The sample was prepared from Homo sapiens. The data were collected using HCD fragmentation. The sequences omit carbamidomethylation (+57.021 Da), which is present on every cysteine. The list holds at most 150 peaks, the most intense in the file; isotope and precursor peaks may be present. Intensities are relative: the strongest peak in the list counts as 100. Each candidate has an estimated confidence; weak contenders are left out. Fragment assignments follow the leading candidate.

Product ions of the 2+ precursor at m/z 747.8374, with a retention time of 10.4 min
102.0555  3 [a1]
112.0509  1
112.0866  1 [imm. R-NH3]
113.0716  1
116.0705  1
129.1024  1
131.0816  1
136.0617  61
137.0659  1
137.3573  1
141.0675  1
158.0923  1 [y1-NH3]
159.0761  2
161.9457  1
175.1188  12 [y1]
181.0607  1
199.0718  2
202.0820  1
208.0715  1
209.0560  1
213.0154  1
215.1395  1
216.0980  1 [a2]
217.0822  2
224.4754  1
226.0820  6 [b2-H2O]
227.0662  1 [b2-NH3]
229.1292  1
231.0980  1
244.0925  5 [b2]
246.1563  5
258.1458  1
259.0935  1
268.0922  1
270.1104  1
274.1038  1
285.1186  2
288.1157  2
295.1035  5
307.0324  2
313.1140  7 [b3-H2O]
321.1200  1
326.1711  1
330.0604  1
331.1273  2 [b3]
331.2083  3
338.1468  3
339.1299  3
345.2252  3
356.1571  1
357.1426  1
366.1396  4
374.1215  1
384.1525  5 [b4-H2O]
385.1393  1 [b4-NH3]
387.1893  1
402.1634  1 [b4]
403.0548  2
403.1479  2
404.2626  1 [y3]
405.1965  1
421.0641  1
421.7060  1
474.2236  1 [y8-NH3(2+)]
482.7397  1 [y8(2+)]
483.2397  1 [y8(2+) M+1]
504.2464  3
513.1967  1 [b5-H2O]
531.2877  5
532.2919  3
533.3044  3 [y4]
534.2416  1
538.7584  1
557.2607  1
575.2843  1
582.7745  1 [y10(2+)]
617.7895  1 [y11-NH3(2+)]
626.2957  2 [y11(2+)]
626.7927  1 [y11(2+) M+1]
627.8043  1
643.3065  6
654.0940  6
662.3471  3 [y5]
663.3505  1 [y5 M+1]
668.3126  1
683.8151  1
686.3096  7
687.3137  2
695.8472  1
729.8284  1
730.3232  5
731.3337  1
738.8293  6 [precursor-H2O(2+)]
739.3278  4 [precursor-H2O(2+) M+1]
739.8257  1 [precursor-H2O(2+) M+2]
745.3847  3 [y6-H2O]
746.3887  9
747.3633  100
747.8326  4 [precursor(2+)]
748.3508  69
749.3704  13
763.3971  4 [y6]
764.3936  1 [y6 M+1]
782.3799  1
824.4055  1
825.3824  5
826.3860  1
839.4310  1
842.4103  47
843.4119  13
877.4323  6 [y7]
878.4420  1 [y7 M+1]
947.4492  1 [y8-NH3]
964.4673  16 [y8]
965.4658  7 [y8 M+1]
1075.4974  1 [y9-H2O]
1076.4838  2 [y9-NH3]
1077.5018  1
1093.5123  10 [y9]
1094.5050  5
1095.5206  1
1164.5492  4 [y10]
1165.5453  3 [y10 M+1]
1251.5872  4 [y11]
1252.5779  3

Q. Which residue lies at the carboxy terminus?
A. Arginine (R).

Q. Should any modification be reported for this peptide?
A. No reportable modification.

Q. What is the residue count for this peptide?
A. 13 amino acid residues.

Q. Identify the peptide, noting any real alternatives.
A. ENSAESNTEETKR [99%]

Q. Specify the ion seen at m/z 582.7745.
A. Ion y10(2+) is the peak at m/z 582.7745: the last 10 residues (AESNTEETKR), charge 2+.

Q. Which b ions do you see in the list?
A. b2, b3 and b4.